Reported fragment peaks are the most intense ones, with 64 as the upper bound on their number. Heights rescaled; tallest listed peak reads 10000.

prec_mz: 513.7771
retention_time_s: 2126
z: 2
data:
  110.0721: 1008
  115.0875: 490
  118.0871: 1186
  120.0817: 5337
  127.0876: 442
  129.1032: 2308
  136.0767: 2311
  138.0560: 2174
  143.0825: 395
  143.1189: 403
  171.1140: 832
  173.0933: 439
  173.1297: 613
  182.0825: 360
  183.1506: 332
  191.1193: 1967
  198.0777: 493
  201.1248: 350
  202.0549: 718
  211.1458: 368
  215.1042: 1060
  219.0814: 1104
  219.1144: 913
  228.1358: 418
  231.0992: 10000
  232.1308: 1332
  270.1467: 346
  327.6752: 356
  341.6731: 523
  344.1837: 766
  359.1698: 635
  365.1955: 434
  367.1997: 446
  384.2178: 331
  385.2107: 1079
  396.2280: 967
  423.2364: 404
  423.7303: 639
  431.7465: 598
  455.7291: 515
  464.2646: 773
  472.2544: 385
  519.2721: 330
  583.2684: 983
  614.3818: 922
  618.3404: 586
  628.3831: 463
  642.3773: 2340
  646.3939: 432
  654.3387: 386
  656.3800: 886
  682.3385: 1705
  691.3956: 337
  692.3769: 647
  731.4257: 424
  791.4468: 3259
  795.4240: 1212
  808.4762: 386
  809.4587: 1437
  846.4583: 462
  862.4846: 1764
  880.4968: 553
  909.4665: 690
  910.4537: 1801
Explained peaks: y_1 at 118.09, y_2 at 232.13, y_7 at 808.48, b_2 at 219.08, b_5 at 583.27, b_6 at 682.34, b_6^2+ at 341.67, b_7 at 795.42, b_8 at 909.47, y_2-17 at 215.10, y_7-17 at 791.45, y_7-17^2+ at 396.23, b_5-64 at 519.27, b_6-64 at 618.34, b_7-64 at 731.43, internal LNH at 365.20, internal LNHV at 464.26, Imm-H at 110.07
Peptide call: AM(+15.99)LNHVLNV (firm, 99%)
PTMs: oxidation on M2 | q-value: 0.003 | Precursor neutral mass: 1025.540 Da | Order not fixed by the main ion series: A1-M2, L3-H5

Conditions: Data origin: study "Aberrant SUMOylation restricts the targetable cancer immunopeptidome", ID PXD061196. The analysed material came from Homo sapiens. Conditions of this sample: strain: Karpas-1106P; material: cells (cell line); health: primary mediastinal large B-cell lymphoma; extract: HLA class-I bound peptides (W6/32 immunopurification). Keep in mind that nobody digested this sample with a protease before measuring it. Spectra from Q Exactive, fragmentation method HCD.